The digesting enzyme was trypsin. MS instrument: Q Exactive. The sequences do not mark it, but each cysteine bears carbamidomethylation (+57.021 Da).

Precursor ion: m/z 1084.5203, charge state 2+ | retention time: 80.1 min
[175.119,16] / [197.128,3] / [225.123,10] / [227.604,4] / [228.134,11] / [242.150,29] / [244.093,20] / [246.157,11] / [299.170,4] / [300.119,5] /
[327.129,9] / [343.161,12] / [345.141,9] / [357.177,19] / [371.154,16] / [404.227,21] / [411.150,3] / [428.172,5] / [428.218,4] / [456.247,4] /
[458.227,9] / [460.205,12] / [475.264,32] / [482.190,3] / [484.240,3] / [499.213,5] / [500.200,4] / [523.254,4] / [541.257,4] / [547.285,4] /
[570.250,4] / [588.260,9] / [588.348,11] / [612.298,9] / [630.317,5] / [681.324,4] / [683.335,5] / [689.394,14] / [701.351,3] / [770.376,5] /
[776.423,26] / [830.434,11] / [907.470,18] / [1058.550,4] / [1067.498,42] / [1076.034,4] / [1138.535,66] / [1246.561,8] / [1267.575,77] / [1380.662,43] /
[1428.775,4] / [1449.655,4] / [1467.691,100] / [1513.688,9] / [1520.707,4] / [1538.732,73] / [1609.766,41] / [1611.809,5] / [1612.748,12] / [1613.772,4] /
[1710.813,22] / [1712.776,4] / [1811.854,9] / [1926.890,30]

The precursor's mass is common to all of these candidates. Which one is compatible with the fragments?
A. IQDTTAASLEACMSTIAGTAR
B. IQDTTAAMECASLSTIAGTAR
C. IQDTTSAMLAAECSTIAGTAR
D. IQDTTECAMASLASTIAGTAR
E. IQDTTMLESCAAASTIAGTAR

A
Matched ions (b and y): 23 for A, 18 for B, 14 for C, 14 for D and 15 for E.

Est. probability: 0.99
Ion assignments: {"y14": 1467.69, "y12": 1267.58, "y15": 1538.73, "y11": 1138.54, "y13": 1380.66, "y10": 1067.50, "y16": 1609.77, "y5": 475.26, "y19": 1926.89, "b2": 242.15, "y8": 776.42, "y17": 1710.81, "y4": 404.23, "int(QD)": 244.09, "b3": 357.18, "y9": 907.47, "y1": 175.12, "y7": 689.39, "y2": 246.16, "y6": 588.35, "b2-NH3": 225.12, "b4": 458.23, "b6-H2O": 612.30, "int(QDT-H2O)": 327.13, "int(QDT)": 345.14, "y18": 1811.85, "b7-H2O": 683.34, "b6": 630.32, "b8-H2O": 770.38, "b5-H2O": 541.26, "y15-H2O": 1520.71, "b7": 701.35}